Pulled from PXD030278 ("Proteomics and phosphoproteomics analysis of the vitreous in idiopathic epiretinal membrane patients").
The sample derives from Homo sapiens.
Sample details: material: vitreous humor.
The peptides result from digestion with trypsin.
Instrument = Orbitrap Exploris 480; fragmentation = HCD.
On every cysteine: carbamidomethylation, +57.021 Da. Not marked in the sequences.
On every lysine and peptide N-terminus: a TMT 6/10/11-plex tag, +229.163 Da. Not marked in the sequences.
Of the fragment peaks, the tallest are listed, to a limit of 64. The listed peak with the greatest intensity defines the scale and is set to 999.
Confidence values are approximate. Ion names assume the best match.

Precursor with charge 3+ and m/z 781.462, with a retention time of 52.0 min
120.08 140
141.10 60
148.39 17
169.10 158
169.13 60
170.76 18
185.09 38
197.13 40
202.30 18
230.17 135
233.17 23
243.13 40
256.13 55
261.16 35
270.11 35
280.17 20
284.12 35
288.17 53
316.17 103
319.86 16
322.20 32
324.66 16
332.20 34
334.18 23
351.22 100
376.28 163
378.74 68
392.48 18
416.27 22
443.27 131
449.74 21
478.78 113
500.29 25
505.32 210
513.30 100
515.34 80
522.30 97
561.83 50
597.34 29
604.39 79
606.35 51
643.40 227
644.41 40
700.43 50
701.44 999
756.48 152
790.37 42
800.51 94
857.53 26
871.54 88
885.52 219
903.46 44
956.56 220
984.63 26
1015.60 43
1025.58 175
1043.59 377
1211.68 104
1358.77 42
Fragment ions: 120.08 = imm. F, 141.10 = internal PA-CO, 169.10 = internal PA, 169.13 = internal VP-CO, 185.09 = internal SP, 197.13 = internal VP, 230.17 = intact tag, 233.17 = internal FL-CO, 243.13 = internal LE, 256.13 = internal ASP, 261.16 = internal FL, 316.17 = internal PAF, 332.20 = internal AFL, 351.22 = y4^2, 376.28 = y1, 416.27 = b2, 500.29 = internal PAFLA, 505.32 = y2, 515.34 = b3, 604.39 = y3, 643.40 = b4, 701.44 = y4, 756.48 = b5, 800.51 = y5, 857.53 = a6, 871.54 = y6, 885.52 = b6, 956.56 = b7, 984.63 = y7, 1015.60 = a8, 1025.58 = b8-H2O, 1043.59 = b8, 1211.68 = b10, 1358.77 = b11
Hits:
* VSVQLEASPAFLAVPVEK (0.99)
PTMs: only the fixed ones; Formula: C103[13C]8H182N22[15N]2O30; Calculated mass: 2341.3663 Da; Backbone bonds with an ion: 15 of 17; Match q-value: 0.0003; From protein: Alpha-2-macroglobulin (A2M, P01023); Position in protein: 824-841; Observed mass: 2341.364 Da; Residues the ladder does not order: V1-S2, P9-A10